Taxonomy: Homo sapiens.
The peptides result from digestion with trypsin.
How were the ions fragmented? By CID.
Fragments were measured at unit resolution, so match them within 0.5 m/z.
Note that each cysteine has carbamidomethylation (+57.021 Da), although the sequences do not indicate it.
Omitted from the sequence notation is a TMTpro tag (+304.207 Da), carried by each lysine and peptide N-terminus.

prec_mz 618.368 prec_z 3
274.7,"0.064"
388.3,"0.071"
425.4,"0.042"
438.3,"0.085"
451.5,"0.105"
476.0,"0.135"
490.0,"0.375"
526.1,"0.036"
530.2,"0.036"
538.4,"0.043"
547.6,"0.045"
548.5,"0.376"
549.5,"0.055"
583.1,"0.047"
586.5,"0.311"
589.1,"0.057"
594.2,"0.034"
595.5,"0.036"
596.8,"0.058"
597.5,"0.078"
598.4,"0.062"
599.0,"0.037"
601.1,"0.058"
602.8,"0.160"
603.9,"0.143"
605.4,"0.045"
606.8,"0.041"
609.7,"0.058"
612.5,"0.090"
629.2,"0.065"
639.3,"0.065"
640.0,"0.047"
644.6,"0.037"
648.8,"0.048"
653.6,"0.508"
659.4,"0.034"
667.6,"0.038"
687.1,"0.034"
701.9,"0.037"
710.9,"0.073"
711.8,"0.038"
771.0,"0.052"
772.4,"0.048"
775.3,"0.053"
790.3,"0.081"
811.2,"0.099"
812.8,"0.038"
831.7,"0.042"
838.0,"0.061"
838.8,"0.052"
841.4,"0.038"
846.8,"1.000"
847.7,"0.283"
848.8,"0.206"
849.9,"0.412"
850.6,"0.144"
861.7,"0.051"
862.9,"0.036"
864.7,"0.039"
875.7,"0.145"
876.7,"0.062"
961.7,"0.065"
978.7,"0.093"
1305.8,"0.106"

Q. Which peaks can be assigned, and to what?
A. y1 = 451.5, y2 = 548.5, y5 = 875.7, y5^2+ = 438.3, b4^2+ = 425.4, b5 = 978.7, b5^2+ = 490.0, b6^2+ = 538.4, b7^2+ = 589.1, b8 = 1305.8, b8^2+ = 653.6, b9^2+ = 701.9, b4-18 = 831.7, precursor-18^3+ = 612.5, y2 M+1 = 549.5, y5 M+1 = 876.7

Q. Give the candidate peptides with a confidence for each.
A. RIFQEPTEPK (high, 99%)

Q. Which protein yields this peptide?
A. Ribonucleoside-diphosphate reductase subunit M2 (RRM2, P31350), residues 50 to 59.

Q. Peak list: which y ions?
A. y1, y2 and y5.

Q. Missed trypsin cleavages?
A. Yes, 1; the enzyme did not cut after R1.